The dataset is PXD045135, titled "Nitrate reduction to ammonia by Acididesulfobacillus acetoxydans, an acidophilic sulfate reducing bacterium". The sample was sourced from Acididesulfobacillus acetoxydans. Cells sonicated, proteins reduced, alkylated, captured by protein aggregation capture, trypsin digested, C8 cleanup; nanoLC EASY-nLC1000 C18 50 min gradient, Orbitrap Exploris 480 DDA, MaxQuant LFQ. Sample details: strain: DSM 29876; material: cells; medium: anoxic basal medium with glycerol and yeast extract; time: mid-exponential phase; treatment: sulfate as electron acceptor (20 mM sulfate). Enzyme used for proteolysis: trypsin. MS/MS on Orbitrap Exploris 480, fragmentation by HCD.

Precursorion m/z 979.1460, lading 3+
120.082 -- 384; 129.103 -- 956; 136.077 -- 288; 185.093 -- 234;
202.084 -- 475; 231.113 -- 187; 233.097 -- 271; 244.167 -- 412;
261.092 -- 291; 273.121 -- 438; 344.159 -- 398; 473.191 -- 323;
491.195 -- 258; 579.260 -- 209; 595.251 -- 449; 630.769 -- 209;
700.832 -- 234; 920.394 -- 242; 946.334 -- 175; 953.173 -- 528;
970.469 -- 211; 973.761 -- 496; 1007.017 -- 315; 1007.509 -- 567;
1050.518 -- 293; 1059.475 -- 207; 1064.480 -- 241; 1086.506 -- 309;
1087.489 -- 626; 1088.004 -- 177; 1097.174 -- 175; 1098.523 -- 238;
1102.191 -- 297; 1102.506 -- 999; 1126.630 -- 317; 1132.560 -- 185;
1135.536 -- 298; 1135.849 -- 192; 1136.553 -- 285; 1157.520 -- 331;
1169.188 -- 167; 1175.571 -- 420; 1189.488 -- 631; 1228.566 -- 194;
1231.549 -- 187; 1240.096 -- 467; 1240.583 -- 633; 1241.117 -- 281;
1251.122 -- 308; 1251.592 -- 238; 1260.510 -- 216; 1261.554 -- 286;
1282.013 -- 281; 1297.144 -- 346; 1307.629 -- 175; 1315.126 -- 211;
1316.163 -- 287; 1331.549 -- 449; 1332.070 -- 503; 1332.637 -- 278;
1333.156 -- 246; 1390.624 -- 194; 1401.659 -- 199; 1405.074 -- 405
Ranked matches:
1. NSAALESYSPEELAEMSPQDAERLGIK: 90%
Formula: C124H199N33O47S; Theoretical neutral mass: 2934.3917 Da; Precursor error: +8.3 ppm; Explained intensity: 20%; Backbone bonds with an ion: 8 of 26; Organism: Acididesulfobacillus acetoxydans; Neutral mass: 2934.416 Da; Stretches of unproven order: N1-S2, S7-Y8, P10-S17, P18-K27
Peak labels: 129.10 [y1-H2O], 136.08 [imm(Y)], 202.08 [b2], 273.12 [b3], 344.16 [b4], 1007.02 [y18++], 1050.52 [y19++], 1126.63 [y10], 1175.57 [y21++], 1240.10 [y22++]